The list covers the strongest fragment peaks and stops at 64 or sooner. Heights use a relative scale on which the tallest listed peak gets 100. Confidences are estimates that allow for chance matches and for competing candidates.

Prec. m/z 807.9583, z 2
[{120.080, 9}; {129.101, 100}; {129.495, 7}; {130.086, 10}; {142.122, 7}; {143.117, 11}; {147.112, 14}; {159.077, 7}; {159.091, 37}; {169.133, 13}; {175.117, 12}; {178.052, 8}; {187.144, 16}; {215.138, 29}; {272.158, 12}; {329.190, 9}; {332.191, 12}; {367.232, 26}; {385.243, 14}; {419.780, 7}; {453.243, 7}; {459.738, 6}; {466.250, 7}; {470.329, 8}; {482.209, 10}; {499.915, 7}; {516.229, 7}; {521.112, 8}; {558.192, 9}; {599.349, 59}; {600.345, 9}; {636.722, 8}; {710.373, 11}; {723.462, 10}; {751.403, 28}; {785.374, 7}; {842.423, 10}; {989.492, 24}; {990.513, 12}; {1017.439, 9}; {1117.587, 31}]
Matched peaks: 147.112 is y1+ +K, 332.191 is y3+ +GQ, 599.349 is y6+ +PGL, 842.423 is y8+ +DQ, 989.492 is y9+ +F, 1117.587 is y10+ +K, 751.403 is y14++, 215.138 is b2+ +IT, 385.243 is b4+ +IG, 129.101 is y1-H2O+, 130.086 is y1-NH3+, 710.373 is y7-NH3+, 367.232 is b4-H2O+, 187.144 is a2+, 272.158 is int. TIG, 453.243 is int. PGLGQ, 120.080 is imm F
Proposed peptides:
- ITIGIKFDQPGLGQK, 0.99
Modifications: none
Chemical formula: C74H123N19O21
Theoretical neutral mass: 1613.9141 Da
Precursor mass error: -7.5 ppm
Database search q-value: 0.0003
Protein match: Glutamate binding protein (gluB, O50494)
Precursor neutral mass: 1613.902 Da

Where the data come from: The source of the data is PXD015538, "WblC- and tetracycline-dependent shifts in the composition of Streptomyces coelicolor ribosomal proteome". The sample was taken from Streptomyces coelicolor A3(2). YEME cultures treated with 0.25 µg/ml tetracycline for 2 h; 70S ribosomes purified by sucrose gradient, urea denatured, reduced, alkylated, trypsin digested, C18 cleaned; nanoLC C18 100 min gradient, Q Exactive HCD, label-free quantification in MaxQuant. Sample details: strain: A3(2); material: 70S ribosome fraction; genotype: wild type; treatment: untreated. The proteins underwent trypsin digestion. The measurements used Q Exactive as the mass spectrometer and HCD for fragmentation.